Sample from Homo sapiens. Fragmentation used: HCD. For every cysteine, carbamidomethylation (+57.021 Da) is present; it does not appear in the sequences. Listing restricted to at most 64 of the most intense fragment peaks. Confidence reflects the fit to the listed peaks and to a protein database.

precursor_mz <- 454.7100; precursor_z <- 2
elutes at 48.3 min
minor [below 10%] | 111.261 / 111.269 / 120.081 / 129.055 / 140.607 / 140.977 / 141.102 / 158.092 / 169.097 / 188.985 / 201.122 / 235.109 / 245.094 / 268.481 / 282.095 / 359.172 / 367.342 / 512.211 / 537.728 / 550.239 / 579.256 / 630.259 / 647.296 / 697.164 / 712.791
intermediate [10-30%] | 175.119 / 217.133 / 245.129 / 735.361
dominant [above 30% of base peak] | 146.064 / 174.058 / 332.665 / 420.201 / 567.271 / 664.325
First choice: (+42.01)-MAPFNMR (0.99)
Monoisotopic mass: 907.4044 Da
Intensity explained: 89%
Bond coverage: 5 of 6
Protein: Splicing factor YJU2 (YJU2, Q9BW85)
Protein's organism: Homo sapiens
Residues the ladder does not order: N5-M6
Fragment ions: 567.27 -> y4, 332.67 -> y5 2+, 664.33 -> y5, 174.06 -> b1, 420.20 -> y3, 146.06 -> a1, 217.13 -> int. PF-CO, 735.36 -> y6, 175.12 -> y1, 245.13 -> int. PF, 120.08 -> immonium F, 647.30 -> y5-NH3, 141.10 -> int. AP-CO, 359.17 -> int. PFN, 245.09 -> b2, 550.24 -> y4-NH3, 169.10 -> int. AP, 158.09 -> y1-NH3